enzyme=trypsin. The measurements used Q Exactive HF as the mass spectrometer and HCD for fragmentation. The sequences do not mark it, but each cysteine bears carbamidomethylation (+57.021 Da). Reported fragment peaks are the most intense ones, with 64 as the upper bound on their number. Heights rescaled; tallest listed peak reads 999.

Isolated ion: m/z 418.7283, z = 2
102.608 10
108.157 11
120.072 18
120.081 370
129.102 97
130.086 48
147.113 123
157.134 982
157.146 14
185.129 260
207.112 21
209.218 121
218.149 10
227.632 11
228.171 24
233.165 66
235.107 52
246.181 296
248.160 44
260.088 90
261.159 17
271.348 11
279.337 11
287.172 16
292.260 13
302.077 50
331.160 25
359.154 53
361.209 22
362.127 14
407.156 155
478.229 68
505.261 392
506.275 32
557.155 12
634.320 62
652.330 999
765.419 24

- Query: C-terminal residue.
  Lysine (K).

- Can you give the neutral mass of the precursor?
  With 1.00728 as the proton mass, (m/z − 1.00728) × 2 = 835.442 Da.

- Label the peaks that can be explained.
  immonium F	120.081
y1-H2O	129.102
y1-NH3	130.086
y1	147.113
a2	157.134
b2	185.129
internal-FS-CO	207.112
y2-H2O	228.171
internal-LF-CO	233.165
internal-FS	235.107
y2	246.181
internal-SGD	260.088
internal-LF	261.159
internal-SGDV	359.154
y3	361.209
internal-FSGD	407.156
y5	505.261
y6-H2O	634.320
y6	652.330
y7	765.419

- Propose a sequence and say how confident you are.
  ALFSGDVK [secure, 99%]

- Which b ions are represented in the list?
  b2.